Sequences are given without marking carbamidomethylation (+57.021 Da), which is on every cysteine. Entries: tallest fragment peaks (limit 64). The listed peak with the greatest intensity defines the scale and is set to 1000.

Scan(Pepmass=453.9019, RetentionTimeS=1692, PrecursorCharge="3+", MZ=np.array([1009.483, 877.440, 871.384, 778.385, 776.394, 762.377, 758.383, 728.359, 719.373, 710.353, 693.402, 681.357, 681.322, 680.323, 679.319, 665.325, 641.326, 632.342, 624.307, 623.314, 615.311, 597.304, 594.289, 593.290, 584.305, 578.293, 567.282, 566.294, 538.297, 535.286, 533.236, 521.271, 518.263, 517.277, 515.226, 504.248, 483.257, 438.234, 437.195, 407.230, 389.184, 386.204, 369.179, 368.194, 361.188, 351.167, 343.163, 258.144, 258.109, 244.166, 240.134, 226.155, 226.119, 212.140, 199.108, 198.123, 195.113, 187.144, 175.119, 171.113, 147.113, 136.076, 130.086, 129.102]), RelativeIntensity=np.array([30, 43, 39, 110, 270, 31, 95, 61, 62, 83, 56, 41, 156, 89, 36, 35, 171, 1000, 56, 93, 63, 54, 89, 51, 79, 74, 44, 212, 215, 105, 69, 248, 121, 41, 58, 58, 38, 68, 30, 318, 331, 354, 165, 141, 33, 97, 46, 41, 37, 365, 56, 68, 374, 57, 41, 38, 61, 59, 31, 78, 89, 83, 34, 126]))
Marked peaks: y1-H2O at 129.102, y1-NH3 at 130.086, Imm-Y at 136.076, y1 at 147.113, internal PT-CO at 171.113, internal QP-CO at 198.123, internal PT at 199.108, internal QP at 226.119, y2-H2O at 226.155, b2-H2O at 240.134, y2 at 244.166, internal EQ at 258.109, b2 at 258.144, internal PTGS at 343.163, b3-H2O at 368.194, b3-NH3 at 369.179, b3 at 386.204, internal PQY at 389.184, y3 at 407.230, b4 at 483.257, y4-H2O at 517.277, y4-NH3 at 518.263, y4 at 535.286, b5-H2O at 566.294, b5-NH3 at 567.282, b5 at 584.305, y5-NH3 at 615.311, b6-H2O at 623.314, y5 at 632.342, b6 at 641.326, b7-H2O at 710.353, y6 at 719.373, b7 at 728.359, y7-H2O at 758.383, y7 at 776.394, y8 at 877.440
Leading candidate: KEQPTGSPQYPK (0.99)
Modified residues: none | Chemical formula: C60H94N16O20 | Precursor error: +0.6 ppm | Intensity explained: 73% | Backbone bonds with an ion: 10 of 11 | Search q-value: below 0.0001 | Observed mass: 1358.684 Da

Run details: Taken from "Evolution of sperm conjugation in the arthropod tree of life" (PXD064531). Proteolysis: trypsin. MS/MS acquired on Orbitrap Fusion Lumos.